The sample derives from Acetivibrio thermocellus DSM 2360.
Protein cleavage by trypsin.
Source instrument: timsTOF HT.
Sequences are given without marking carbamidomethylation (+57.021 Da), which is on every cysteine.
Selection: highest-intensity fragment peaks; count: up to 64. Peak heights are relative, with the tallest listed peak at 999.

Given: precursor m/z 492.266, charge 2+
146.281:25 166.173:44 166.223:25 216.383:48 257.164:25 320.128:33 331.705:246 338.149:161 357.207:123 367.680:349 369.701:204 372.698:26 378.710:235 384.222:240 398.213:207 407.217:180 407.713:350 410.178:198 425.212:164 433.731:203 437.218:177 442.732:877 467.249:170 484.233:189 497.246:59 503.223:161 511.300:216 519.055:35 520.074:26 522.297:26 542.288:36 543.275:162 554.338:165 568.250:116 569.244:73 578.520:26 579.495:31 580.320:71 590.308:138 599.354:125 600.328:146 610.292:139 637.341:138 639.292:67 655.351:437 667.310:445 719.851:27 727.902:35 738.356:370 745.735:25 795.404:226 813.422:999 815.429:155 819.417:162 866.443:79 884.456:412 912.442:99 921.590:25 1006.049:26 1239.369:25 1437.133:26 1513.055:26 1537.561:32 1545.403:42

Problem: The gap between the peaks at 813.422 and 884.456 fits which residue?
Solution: They sit 71.034 apart, and that matches alanine (A) (residue mass 71.037).

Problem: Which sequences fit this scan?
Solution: VAGTGSHQVK, near certain

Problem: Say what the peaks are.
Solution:
y3-NH3	357.207
y7-H2O 2+	369.701
y7 2+	378.710
y8-H2O 2+	398.213
y8 2+	407.217
internal GSHQ	410.178
y9-H2O 2+	433.731
y9 2+	442.732
y4	511.300
y5-H2O	580.320
b7	610.292
y6-H2O	637.341
y6	655.351
b8	738.356
y8-H2O	795.404
y8	813.422
b9-H2O	819.417
y9-H2O	866.443
y9	884.456

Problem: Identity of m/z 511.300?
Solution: mz=511.300; ion=y4; description=the last 4 residues (HQVK), charge 1+